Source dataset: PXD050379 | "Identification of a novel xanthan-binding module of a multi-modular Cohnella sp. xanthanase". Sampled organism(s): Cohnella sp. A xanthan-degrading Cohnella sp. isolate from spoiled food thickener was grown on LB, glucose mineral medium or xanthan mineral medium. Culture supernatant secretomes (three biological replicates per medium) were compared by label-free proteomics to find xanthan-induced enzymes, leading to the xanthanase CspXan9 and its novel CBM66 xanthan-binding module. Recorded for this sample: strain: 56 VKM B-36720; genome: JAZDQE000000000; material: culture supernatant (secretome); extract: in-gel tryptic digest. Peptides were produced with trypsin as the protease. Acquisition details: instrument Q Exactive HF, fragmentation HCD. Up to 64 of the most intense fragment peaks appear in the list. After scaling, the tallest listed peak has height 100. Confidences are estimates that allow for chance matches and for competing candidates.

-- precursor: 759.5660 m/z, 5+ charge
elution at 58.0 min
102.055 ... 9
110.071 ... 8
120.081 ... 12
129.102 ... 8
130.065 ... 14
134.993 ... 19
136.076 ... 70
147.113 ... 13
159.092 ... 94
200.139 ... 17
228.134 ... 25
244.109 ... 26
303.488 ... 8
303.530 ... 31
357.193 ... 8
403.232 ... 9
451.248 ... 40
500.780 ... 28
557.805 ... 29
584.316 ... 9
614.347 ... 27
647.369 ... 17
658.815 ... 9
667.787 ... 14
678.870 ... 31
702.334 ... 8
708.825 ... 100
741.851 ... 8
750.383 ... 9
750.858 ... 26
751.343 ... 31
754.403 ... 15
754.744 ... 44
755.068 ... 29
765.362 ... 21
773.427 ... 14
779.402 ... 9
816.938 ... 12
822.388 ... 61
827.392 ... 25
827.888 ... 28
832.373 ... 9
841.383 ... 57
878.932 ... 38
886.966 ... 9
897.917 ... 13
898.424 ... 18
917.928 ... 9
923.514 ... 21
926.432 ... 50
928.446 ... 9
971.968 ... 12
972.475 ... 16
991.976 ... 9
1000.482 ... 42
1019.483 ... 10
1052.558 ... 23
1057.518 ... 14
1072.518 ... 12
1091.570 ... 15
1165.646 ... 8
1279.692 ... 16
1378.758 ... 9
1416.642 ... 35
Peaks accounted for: 102.055 [imm. E], 110.071 [imm. H], 120.081 [imm. F], 136.076 [imm. Y], 159.092 [imm. W], 200.139 [internal-IN-CO], 228.134 [internal-IN], 244.109 [internal-GW], 357.193 [internal-LGW], 658.815 [b13(2+)], 702.334 [b14(2+)], 708.825 [y11(2+)], 750.858 [b15-H2O(2+)], 751.343 [b15-NH3(2+)], 765.362 [y12(2+)], 779.402 [y6], 822.388 [y13(2+)], 832.373 [b16-H2O(2+)], 841.383 [b16(2+)], 878.932 [y14(2+)], 897.917 [b17(2+)], 898.424 [y23(3+)], 917.928 [b18-NH3(2+)], 926.432 [b18(2+)], 971.968 [y15(2+)], 972.475 [y15(2+) isotope], 991.976 [y16-NH3(2+)], 1000.482 [b9], 1019.483 [b19(2+)], 1072.518 [y28(3+)], 1416.642 [y11]
Peptide: LAHEQLHNGTGTGSDYLGWINLPFDYDKEEFAR
Confidence: 90%
Other possibilities: nothing close
Theoretical neutral mass: 3792.7809 Da
Error: +3.4 ppm
Explained intensity: 59%
Bond coverage: 13 of 32
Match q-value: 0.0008